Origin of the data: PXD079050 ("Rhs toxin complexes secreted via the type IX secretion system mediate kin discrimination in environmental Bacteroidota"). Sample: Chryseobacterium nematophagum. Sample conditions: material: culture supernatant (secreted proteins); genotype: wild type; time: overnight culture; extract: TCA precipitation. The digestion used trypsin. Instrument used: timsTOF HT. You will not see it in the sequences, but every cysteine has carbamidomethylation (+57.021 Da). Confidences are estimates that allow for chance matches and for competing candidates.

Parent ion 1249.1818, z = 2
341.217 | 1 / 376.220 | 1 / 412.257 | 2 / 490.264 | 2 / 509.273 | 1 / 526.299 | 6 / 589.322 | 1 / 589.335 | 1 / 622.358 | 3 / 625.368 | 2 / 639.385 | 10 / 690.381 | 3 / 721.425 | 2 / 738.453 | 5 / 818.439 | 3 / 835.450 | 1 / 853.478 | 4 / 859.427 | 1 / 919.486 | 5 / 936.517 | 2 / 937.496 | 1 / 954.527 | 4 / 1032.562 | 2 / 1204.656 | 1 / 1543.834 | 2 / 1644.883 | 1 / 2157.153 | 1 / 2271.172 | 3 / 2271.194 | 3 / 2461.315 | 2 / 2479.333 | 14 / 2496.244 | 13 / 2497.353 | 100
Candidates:
1. LINANIVDTPLETAITQTVNGTAK [0.99]
Calculated monoisotopic mass: 2496.3435 Da
Share of listed intensity explained: 82%
Cleavages seen: 16 of 23
Protein match: RHS repeat protein (D1632_15390, A0A3M7L862)
Taxon: Chryseobacterium nematophagum
Measured neutral mass: 2496.349 Da
Order not fixed by the main ion series: P10-E12, T13-A14, G21-K24
Peak labels: 2497.353 -> p+, 639.385 -> b6+, 526.299 -> b5+, 738.453 -> b7+, 919.486 -> y9+, 954.527 -> b9+, 853.478 -> b8+, 690.381 -> y7+, 622.358 -> b6-NH3+, 2271.172 -> y22+, 818.439 -> y8+, 1543.834 -> y15+, 721.425 -> b7-NH3+, 412.257 -> b4+, 1032.562 -> y10+, 936.517 -> b9-H2O+, 490.264 -> y5+, 937.496 -> b9-NH3+, 341.217 -> b3+, 1644.883 -> y16+, 1204.656 -> y12+, 2157.153 -> y21+, 589.335 -> y6+, 376.220 -> y4+, 509.273 -> b5-NH3+